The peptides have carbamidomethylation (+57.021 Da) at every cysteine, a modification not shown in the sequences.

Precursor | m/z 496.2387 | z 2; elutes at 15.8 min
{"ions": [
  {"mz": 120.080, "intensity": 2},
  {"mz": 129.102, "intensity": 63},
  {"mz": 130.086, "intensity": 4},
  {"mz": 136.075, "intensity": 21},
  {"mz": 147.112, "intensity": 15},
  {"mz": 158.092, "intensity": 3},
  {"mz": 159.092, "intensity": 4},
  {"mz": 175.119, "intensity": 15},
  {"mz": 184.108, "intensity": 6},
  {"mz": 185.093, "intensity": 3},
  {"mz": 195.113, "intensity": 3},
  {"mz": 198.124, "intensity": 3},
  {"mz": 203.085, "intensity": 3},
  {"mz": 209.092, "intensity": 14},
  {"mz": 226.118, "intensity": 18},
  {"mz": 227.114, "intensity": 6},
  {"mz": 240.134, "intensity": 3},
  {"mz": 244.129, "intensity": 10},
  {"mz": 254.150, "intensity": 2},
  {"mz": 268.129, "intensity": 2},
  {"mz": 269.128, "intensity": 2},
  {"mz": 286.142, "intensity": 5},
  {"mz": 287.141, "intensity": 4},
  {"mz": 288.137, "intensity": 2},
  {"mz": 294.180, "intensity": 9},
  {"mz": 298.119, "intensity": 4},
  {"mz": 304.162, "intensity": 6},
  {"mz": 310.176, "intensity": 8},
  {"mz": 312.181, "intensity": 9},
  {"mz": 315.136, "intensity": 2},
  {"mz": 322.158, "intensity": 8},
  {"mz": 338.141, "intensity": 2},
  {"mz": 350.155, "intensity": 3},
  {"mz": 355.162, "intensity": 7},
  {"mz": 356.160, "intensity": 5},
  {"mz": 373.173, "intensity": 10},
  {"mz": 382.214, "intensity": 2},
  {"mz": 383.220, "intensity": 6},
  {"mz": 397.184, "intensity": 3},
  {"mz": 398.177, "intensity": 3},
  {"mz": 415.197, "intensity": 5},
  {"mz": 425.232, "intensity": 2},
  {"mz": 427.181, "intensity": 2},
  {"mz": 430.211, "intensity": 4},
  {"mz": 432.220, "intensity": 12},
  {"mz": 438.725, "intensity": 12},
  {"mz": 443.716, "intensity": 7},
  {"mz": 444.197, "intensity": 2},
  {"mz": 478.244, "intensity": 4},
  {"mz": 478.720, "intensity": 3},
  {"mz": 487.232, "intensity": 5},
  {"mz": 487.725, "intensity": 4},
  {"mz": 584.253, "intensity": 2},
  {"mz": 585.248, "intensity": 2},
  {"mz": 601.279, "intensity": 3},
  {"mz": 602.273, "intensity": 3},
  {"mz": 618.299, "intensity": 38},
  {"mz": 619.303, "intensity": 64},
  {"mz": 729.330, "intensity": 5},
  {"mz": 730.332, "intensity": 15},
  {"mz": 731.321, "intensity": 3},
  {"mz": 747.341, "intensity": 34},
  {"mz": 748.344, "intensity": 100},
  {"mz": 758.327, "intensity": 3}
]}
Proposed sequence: DKEWQER isolated at M+1, probability 90%
Measured neutral mass: 990.463 Da (M+1 peak)
Order not fixed by the main ion series: D1-K2
Matched peaks:
158.092	y1-NH3
159.092	imm(W)
175.119	y1
226.118	b2-H2O
244.129	b2
304.162	y2
355.162	b3-H2O
373.173	b3
415.197	y3-NH3
432.220	y3
601.279	y4-NH3
618.299	y4
619.303	y4 iso1
729.330	y5-H2O
730.332	y5-H2O iso1
747.341	y5
748.344	y5 iso1

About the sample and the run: Species of origin: Mus musculus. Sample details: material: liver; extract: carbamyl-lysine peptide immunoenrichment. Proteins were digested with trypsin. Mass spectrometer: Orbitrap Fusion Lumos. Fragmentation method: HCD.